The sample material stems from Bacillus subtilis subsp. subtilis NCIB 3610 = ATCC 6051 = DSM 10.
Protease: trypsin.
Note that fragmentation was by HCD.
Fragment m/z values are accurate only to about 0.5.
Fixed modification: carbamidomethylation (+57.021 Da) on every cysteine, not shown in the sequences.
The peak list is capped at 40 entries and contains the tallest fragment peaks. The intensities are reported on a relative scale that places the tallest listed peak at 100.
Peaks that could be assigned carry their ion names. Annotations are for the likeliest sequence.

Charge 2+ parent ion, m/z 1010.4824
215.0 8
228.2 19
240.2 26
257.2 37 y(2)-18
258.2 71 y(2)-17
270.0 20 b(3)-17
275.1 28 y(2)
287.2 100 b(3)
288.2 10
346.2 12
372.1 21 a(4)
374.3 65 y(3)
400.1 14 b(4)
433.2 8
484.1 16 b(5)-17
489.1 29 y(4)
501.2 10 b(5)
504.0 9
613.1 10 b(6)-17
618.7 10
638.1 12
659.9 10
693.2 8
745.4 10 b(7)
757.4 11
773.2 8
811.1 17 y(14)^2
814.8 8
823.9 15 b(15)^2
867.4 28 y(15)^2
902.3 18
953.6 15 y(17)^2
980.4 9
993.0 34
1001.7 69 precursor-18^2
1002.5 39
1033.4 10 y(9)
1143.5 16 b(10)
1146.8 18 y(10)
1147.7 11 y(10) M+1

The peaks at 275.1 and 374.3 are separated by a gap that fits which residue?
Taking the difference yields 99.2, in agreement with valine (V), residue mass 99.1.

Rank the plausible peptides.
NGDITEDELRASTEDVQK (99%)

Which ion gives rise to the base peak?
The signal at m/z 287.2 is annotated b(3): the first 3 residues (NGD), charge 1+.

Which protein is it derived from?
Ribosome-recycling factor (frr, P81101), residues 145 to 162.

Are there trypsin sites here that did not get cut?
Cleavage was missed after R10, for a total of 1.